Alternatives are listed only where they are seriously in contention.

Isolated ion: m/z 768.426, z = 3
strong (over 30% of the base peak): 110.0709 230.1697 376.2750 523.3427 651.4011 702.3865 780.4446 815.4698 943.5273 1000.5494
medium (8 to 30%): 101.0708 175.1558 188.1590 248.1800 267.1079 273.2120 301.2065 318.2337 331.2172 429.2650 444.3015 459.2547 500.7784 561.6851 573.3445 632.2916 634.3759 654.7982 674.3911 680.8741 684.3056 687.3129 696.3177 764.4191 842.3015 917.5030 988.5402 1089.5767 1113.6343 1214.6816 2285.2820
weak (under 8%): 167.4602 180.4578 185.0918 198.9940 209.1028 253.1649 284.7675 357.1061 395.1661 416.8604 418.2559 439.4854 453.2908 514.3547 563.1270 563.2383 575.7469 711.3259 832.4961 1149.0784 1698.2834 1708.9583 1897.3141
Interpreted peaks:
y1 +K[+229.1629]	376.2750
y2 +F	523.3427
y3 +Q	651.4011
y4 +E	780.4446
y5 +H	917.5030
y5++	459.2547
y6 +A	988.5402
y10++	680.8741
b1 +[+229.1629]-T	331.2172
b2 +I	444.3015
b3 +E	573.3445
b4 +E	702.3865
b5 +I	815.4698
b6 +Q	943.5273
b7 +G	1000.5494
b8 +L	1113.6343
b9 +T	1214.6816
y3-NH3	634.3759
a4	674.3911
internal-AH	209.1028
internal-HE	267.1079
internal-HEQ	395.1661
Imm-Q	101.0708
Imm-H	110.0709
whole tag	230.1697
Candidate sequences:
1. [+229.1629]-TIEEIQGLTTAHEQFK[+229.1629] (99%)
Modifications: a TMT 6/10/11-plex tag on the N-terminus and a TMT 6/10/11-plex tag on K16
Monoisotopic mass: 2302.2575 Da
Matched intensity: 69%
Cleavages seen: 15 of 15
Protein match: Alpha-actinin-1 (Actn1, Q7TPR4)
Location: 540-555
Measured neutral mass: 2302.256 Da
Peptide ends: one end was not made by the enzyme

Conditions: The sample was prepared from Mus musculus. Digestion: trypsin. MS instrument: Orbitrap Fusion Lumos.